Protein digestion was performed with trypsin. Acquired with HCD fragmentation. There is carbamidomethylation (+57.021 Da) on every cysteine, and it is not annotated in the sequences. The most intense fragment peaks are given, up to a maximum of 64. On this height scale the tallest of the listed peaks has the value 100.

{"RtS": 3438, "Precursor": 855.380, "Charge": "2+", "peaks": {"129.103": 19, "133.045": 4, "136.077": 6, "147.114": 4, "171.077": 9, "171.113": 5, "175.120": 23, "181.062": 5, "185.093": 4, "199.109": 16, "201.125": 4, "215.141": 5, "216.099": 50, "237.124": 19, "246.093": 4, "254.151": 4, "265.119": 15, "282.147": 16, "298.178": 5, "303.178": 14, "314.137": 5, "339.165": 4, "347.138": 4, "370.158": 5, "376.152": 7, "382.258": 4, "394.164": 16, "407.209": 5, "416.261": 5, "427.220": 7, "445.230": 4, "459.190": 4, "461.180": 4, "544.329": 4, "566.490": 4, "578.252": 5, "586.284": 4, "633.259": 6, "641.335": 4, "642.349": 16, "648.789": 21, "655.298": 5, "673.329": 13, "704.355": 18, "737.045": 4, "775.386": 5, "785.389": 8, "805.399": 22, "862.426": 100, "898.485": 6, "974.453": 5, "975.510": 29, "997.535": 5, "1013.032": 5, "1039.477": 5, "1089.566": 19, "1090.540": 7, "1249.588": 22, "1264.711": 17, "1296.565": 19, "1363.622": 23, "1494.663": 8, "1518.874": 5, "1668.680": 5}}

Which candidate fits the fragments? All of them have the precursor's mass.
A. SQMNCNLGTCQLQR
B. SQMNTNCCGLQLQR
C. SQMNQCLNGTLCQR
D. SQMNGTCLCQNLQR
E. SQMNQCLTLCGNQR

Option A: SQMNCNLGTCQLQR. Tally of matched b and y ions: 15 for A, 10 for B, 8 for C, 9 for D and 8 for E.

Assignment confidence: very high
Peak annotations:
| m/z | ion |
|---|---|
| 862.426 | y7+ |
| 216.099 | b2+ |
| 975.510 | y8+ |
| 1363.622 | y11+ |
| 175.120 | y1+ |
| 1249.588 | y10+ |
| 805.399 | y6+ |
| 1089.566 | y9+ |
| 704.355 | y5+ |
| 303.178 | y2+ |
| 1494.663 | y12+ |
| 171.113 | int LG |
| 416.261 | y3+ |
| 347.138 | b3+ |
| 544.329 | y4+ |
| 461.180 | b4+ |
| 133.045 | imm C(cam) |
| 246.093 | int MN |